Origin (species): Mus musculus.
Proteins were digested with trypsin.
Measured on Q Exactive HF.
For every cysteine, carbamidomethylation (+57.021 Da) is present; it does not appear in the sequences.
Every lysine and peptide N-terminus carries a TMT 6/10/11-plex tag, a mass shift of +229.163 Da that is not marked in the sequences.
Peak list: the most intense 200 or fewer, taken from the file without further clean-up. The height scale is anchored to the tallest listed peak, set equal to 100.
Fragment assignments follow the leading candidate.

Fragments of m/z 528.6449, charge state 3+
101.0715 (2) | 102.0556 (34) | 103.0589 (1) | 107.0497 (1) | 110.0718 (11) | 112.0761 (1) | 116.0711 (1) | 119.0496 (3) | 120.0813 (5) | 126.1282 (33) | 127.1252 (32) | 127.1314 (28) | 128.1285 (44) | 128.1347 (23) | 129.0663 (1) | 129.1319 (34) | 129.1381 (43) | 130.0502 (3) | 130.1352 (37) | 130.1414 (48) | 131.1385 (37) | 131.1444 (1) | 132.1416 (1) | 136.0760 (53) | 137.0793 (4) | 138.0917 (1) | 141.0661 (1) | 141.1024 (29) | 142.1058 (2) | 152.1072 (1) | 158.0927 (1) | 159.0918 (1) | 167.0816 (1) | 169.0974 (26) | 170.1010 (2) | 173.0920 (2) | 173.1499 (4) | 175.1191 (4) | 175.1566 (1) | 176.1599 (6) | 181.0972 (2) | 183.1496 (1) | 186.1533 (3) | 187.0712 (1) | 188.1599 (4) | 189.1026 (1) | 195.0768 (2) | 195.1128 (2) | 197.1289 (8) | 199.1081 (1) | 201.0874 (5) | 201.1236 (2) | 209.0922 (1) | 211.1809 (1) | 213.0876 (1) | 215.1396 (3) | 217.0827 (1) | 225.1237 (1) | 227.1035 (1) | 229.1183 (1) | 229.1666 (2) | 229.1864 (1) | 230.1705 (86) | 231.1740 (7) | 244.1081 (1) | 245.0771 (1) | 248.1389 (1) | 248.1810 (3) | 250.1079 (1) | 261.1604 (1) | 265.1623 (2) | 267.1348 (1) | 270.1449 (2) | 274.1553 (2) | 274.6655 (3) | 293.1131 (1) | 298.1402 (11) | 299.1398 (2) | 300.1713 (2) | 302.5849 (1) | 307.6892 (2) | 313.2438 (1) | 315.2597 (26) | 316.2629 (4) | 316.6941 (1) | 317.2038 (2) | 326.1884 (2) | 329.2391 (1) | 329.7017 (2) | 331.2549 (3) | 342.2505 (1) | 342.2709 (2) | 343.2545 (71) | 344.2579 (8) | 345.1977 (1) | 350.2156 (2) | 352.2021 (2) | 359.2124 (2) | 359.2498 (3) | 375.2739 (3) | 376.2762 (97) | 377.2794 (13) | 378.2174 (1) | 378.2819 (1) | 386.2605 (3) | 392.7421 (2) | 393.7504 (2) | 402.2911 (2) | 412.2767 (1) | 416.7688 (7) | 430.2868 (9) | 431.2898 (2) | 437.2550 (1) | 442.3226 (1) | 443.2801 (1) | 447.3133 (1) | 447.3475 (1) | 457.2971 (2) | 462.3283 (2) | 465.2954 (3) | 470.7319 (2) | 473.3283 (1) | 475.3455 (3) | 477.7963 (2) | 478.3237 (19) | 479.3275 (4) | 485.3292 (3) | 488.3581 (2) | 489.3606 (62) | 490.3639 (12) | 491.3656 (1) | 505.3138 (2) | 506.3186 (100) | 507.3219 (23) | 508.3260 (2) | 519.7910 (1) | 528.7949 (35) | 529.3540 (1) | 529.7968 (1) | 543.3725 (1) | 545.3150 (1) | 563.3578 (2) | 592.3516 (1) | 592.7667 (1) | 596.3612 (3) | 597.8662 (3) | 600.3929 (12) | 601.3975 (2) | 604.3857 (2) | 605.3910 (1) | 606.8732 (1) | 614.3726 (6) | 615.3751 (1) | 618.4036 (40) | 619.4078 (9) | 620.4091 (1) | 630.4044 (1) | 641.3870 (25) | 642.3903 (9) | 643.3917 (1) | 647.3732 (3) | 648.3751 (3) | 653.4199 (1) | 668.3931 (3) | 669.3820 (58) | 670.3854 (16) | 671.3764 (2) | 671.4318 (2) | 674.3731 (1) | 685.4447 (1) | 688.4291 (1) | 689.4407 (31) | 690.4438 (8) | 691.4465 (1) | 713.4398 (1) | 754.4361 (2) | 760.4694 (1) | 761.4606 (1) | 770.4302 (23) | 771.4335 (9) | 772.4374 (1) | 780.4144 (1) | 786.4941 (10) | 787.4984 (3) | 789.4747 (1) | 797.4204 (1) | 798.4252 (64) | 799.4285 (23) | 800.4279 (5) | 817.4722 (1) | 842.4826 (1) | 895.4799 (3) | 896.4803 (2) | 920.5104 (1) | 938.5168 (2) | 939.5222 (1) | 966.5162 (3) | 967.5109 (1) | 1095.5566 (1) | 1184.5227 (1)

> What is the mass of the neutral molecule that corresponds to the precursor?
1582.913 Da, obtained as 3 × (m/z − 1.00728).

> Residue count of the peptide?
Peptide length = 9 residues.

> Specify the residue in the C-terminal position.
Residue: lysine (K).

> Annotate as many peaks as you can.
102.0556: immonium E, 103.0589: immonium E isotope, 126.1282: reporter, 127.1252: reporter, 127.1314: reporter, 128.1285: reporter, 128.1347: reporter, 129.1319: reporter, 129.1381: reporter, 130.1352: reporter, 130.1414: reporter, 131.1385: reporter, 131.1444: reporter, 132.1416: reporter isotope, 136.0760: immonium Y, 137.0793: immonium Y isotope, 141.1024: internal PA-CO, 142.1058: internal PA-CO isotope, 169.0974: internal PA, 170.1010: internal PA isotope, 173.0920: internal AE-CO, 199.1081: internal EP-CO, 201.0874: internal AE, 209.0922: internal EP-H2O, 227.1035: internal EP, 230.1705: whole tag, 231.1740: whole tag isotope, 293.1131: internal YE, 298.1402: internal EPA, 315.2597: a1, 316.2629: a1 isotope, 343.2545: b1, 344.2579: b1 isotope, 359.2498: y1-NH3, 376.2762: y1, 377.2794: y1 isotope, 378.2819: y1 2nd isotope, 393.7504: y5++, 478.3237: a2, 479.3275: a2 isotope, 489.3606: y2, 490.3639: y2 isotope, 491.3656: y2 2nd isotope, 506.3186: b2, 507.3219: b2 isotope, 508.3260: b2 2nd isotope, 600.3929: y3-H2O, 601.3975: y3-H2O isotope, 618.4036: y3, 619.4078: y3 isotope, 620.4091: y3 2nd isotope, 641.3870: a3, 642.3903: a3 isotope, 643.3917: a3 2nd isotope, 669.3820: b3, 670.3854: b3 isotope, 671.4318: y4-H2O, 689.4407: y4, 690.4438: y4 isotope, 691.4465: y4 2nd isotope, 770.4302: a4, 771.4335: a4 isotope, 772.4374: a4 2nd isotope, 780.4144: b4-H2O, 786.4941: y5, 787.4984: y5 isotope, 798.4252: b4, 799.4285: b4 isotope, 800.4279: b4 2nd isotope, 895.4799: b5, 896.4803: b5 isotope, 938.5168: a6, 939.5222: a6 isotope, 966.5162: b6, 967.5109: b6 isotope, 1095.5566: b7

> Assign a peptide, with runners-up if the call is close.
LYYEPAELK
Estimated probability: 99%

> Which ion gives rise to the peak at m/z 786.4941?
The signal at m/z 786.4941 corresponds to y5, namely the last 5 residues (PAELK), charge 1+.